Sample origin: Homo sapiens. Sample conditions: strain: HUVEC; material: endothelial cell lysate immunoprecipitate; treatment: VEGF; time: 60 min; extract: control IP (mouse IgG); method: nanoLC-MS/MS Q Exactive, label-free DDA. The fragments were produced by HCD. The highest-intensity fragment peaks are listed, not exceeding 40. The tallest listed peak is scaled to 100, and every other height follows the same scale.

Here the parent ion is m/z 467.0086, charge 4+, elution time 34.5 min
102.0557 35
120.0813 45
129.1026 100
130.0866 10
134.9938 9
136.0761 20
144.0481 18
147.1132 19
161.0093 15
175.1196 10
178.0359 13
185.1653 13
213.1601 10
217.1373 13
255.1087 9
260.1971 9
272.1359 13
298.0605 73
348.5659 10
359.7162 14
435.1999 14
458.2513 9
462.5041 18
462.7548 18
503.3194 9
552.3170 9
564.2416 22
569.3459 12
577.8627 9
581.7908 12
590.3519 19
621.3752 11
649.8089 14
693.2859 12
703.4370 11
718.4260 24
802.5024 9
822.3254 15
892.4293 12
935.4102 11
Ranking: {"DRYEEEIKVLSDKLK": "99%"}
Modifications: none | Elemental formula: C82H137N21O28 | Backbone bonds with an ion: 12 of 14 | Source protein: Tropomyosin alpha-1 chain (TPM1, P09493) | Residues: 219-233 | Precursor neutral mass: 1864.005 Da | Residues the ladder does not order: D1-R2, D12-K13
Fragment matches: 102.0557 is immonium E, 129.1026 is y1-H2O, 130.0866 is y1-NH3, 136.0761 is immonium Y, 147.1132 is y1, 255.1087 is b2-NH3, 260.1971 is y2, 272.1359 is b2, 348.5659 is y9+++, 435.1999 is b3, 462.5041 is parent-H2O++++, 462.7548 is parent-NH3++++, 503.3194 is y4, 564.2416 is b4, 577.8627 is y10-H2O++, 581.7908 is b9++, 590.3519 is y5, 693.2859 is b5, 703.4370 is y6, 802.5024 is y7, 822.3254 is b6, 935.4102 is b7